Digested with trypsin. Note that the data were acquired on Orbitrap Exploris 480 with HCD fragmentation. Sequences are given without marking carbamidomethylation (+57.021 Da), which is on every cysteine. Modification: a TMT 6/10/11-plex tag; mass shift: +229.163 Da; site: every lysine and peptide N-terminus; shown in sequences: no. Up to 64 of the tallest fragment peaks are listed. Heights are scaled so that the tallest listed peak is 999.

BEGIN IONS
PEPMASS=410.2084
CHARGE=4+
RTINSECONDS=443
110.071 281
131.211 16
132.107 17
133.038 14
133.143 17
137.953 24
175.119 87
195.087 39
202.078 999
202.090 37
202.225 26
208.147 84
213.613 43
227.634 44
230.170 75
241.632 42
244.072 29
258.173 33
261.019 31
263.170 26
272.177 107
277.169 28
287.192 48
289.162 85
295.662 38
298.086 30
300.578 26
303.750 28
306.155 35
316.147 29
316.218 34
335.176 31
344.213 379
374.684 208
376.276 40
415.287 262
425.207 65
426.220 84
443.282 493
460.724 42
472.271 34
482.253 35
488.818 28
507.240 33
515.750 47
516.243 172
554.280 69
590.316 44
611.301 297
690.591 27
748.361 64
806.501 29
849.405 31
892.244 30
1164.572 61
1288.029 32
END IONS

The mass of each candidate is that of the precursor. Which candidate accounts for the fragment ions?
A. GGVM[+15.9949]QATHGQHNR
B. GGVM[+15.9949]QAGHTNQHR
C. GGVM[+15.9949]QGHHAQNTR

Option A.

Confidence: 99%
Fragment assignments:
m/z 175.119: y1
m/z 289.162: y2
m/z 426.220: y3
m/z 213.613: y3++
m/z 554.280: y4
m/z 611.301: y5
m/z 306.155: y5++
m/z 748.361: y6
m/z 374.684: y6++
m/z 849.405: y7
m/z 425.207: y7++
m/z 460.724: y8++
m/z 287.192: b1
m/z 344.213: b2
m/z 443.282: b3
m/z 590.316: b4
m/z 515.750: y9-H2O++
m/z 516.243: y9-NH3++
m/z 316.218: a2
m/z 415.287: a3
m/z 195.087: int(HG)
m/z 110.071: immonium H
m/z 230.170: intact tag